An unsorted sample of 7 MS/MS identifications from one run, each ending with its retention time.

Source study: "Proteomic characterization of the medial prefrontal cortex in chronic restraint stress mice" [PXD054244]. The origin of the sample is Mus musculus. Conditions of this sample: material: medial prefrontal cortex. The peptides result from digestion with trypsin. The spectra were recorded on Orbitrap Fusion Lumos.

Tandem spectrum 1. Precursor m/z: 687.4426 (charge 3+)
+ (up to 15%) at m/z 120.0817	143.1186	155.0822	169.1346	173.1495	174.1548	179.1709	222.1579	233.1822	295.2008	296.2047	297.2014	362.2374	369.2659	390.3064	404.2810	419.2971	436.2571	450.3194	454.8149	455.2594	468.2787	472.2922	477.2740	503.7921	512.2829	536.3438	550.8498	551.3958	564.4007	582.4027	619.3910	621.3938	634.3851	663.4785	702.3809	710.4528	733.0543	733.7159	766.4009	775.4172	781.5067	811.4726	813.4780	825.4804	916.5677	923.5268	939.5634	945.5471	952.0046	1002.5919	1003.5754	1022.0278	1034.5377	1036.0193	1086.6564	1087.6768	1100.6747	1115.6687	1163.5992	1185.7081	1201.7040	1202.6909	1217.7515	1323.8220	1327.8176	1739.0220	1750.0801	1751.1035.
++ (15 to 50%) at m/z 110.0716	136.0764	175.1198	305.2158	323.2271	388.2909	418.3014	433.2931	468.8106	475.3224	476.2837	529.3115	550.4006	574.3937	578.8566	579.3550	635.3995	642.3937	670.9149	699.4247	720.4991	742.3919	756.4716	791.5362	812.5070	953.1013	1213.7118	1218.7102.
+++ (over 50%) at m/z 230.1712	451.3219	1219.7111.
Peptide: (tmtpro)-K(tmtpro)GAAYGLAGLVK(tmtpro)
Certainty: 0.99
Annotation:
immonium Y	136.0764
intact tag	305.2158
b_1++	369.2659
b_3++	433.2931
y_1	451.3219
b_4++	468.8106
y_2	550.4006
b_6++	578.8566
b_6++ isotope	579.3550
b_7++	635.3995
y_3	663.4785
b_8++	670.9149
b_9++	699.4247
y_4	720.4991
y_5	791.5362
y_11	1323.8220
RT (min): 40.0

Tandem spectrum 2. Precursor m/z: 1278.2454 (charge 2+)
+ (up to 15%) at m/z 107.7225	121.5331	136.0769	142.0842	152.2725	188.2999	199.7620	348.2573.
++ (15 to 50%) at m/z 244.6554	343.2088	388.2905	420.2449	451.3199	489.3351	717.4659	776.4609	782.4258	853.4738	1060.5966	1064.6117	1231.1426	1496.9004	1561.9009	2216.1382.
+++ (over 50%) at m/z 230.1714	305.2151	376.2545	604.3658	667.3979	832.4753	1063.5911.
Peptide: (tmtpro)-ALDIDLDK(tmtpro)PLADSEK(tmtpro)
Certainty: 0.99
Annotation:
intact tag	305.2151
a_1	348.2573
b_1	376.2545
y_1	451.3199
b_2	489.3351
b_3	604.3658
y_3	667.3979
y_4	782.4258
b_5	832.4753
y_5	853.4738
b_7	1060.5966
y_7	1063.5911
RT (min): 44.1

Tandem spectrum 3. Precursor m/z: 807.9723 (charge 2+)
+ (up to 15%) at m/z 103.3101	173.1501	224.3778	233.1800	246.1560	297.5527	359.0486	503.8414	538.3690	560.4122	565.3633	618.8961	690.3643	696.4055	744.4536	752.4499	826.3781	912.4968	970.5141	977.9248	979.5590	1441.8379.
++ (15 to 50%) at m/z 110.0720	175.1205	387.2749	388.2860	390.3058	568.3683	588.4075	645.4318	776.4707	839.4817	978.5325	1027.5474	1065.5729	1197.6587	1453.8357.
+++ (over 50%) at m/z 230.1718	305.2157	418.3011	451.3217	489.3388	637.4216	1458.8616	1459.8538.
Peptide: (tmtpro)-LAVGMSDSVK(tmtpro)
Certainty: 0.90
Annotation:
intact tag	305.2157
a_1	390.3058
b_1	418.3011
y_1	451.3217
b_2	489.3388
a_3	560.4122
b_3	588.4075
y_3	637.4216
b_4	645.4318
y_4	752.4499
b_5	776.4707
y_5	839.4817
y_6	970.5141
b_7	978.5325
y_7	1027.5474
b_8	1065.5729
y_9	1197.6587
RT (min): 37.1

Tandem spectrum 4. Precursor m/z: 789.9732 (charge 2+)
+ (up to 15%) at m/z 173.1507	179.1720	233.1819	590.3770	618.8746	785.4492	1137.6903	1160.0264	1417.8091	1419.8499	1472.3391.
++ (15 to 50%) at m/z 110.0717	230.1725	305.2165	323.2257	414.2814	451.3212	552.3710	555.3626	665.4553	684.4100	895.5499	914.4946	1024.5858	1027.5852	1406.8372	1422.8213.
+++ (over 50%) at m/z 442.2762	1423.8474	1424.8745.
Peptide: (tmtpro)-HLETELTK(tmtpro)
Certainty: 0.99
Annotation:
immonium H	110.0717
intact tag	305.2165
a_1	414.2814
b_1	442.2762
y_1	451.3212
y_2	552.3710
b_2	555.3626
y_3	665.4553
b_3	684.4100
b_4	785.4492
y_5	895.5499
b_5	914.4946
y_6	1024.5858
b_6	1027.5852
y_7	1137.6903
RT (min): 28.7

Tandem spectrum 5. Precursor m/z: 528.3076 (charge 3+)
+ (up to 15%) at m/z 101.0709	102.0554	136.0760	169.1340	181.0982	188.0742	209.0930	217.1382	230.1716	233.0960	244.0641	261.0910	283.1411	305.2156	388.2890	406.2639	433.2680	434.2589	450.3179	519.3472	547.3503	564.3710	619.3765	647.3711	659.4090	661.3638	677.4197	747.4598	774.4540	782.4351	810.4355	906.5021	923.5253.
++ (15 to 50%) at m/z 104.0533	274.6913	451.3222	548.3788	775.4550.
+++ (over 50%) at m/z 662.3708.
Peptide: (tmtpro)-ELDIMEPK(tmtpro)
Certainty: 0.99
Annotation:
immonium E	102.0554
immonium M	104.0533
internal ME-CO	233.0960
internal ME	261.0910
y_2++	274.6913
intact tag	305.2156
a_1	406.2639
b_1	434.2589
y_1	451.3222
a_2	519.3472
y_2	548.3788
y_3-H2O	659.4090
b_3	662.3708
y_3	677.4197
a_4	747.4598
b_4	775.4550
b_5	906.5021
RT (min): 41.2

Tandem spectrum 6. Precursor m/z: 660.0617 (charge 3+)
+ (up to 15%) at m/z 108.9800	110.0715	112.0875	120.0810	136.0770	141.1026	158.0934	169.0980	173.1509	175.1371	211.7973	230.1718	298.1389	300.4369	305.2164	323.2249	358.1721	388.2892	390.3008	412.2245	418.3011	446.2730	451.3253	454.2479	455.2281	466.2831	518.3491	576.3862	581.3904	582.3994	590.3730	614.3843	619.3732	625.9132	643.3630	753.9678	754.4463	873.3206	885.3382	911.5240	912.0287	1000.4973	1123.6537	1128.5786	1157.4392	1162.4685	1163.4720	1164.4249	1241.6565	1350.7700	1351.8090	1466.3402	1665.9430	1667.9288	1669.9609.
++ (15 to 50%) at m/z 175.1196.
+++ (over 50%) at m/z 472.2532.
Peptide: (tmtpro)-K(tmtpro)IQGGSVLDPAER
Certainty: 0.99
Annotation:
immonium R-NH3	112.0875
internal PA-CO	141.1026
y_1-NH3	158.0934
internal PA	169.0980
y_1	175.1196
internal PAE	298.1389
intact tag	305.2164
y_3-NH3	358.1721
y_4-H2O	454.2479
y_4-NH3	455.2281
y_4	472.2532
b_4++	518.3491
b_6++	590.3730
b_9++	753.9678
y_10	1000.4973
y_11	1128.5786
y_12	1241.6565
RT (min): 29.6

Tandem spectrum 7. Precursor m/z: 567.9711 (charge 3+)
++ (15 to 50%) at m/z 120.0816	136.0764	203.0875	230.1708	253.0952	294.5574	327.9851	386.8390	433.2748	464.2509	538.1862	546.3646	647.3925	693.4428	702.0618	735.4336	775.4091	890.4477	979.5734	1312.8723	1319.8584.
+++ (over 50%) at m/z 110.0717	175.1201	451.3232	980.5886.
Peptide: (tmtpro)-QLEHDVC(cam)ELVR
Certainty: 0.99
Annotation:
immonium H	110.0717
y_1	175.1201
internal HD	253.0952
b_1	433.2748
b_5++	464.2509
b_2	546.3646
y_6	775.4091
y_7	890.4477
RT (min): 40.4